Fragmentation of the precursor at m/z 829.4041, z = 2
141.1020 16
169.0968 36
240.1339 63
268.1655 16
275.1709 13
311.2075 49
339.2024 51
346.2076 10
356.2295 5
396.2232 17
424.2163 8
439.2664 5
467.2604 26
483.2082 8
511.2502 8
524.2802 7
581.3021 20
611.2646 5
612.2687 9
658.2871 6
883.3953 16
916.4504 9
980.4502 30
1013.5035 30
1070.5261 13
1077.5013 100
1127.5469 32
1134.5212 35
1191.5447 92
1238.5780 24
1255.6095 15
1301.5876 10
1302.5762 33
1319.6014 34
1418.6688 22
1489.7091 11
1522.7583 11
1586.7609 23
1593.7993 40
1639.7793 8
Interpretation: APAVQGGPPPQM[Oxidation]SNYK
How sure: confident
Modifications: oxidation on M12
Monoisotopic mass: 1656.7930 Da
Error: +0.4 ppm
Bonds covered: 12 of 15
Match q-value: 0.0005
Protein: Zinc finger CCCH domain-containing protein 14-like (LOC104229703, A0A1U7WTR3)
Protein positions: 246-261
Fragment assignments:
m/z 141.1020: a2
m/z 169.0968: b2
m/z 240.1339: b3
m/z 268.1655: int PAV
m/z 311.2075: a4
m/z 339.2024: b4
m/z 396.2232: int PAVQ
m/z 424.2163: y3
m/z 439.2664: a5
m/z 467.2604: b5
m/z 511.2502: y4
m/z 524.2802: b6
m/z 581.3021: b7
m/z 658.2871: y5
m/z 883.3953: y7
m/z 916.4504: y8-CH4SO
m/z 980.4502: y8
m/z 1013.5035: y9-CH4SO
m/z 1070.5261: y10-CH4SO
m/z 1077.5013: y9
m/z 1127.5469: y11-CH4SO
m/z 1134.5212: y10
m/z 1191.5447: y11
m/z 1255.6095: y12-CH4SO
m/z 1301.5876: y12-H2O
m/z 1302.5762: y12-NH3
m/z 1319.6014: y12
m/z 1418.6688: y13
m/z 1489.7091: y14
m/z 1522.7583: y15-CH4SO
m/z 1586.7609: y15

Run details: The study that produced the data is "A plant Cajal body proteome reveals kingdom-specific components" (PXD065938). The specimen is from Nicotiana benthamiana. The sample: material: leaf nuclear fractions and isolated Cajal bodies; extract: fluorescence-activated sorted nuclei and particles, crosslink reversed; method: label-free, Orbitrap Exploris 480, top20 HCD; pooled peak list. The protease here was trypsin. Note that fragments of known charge are reported as if singly charged.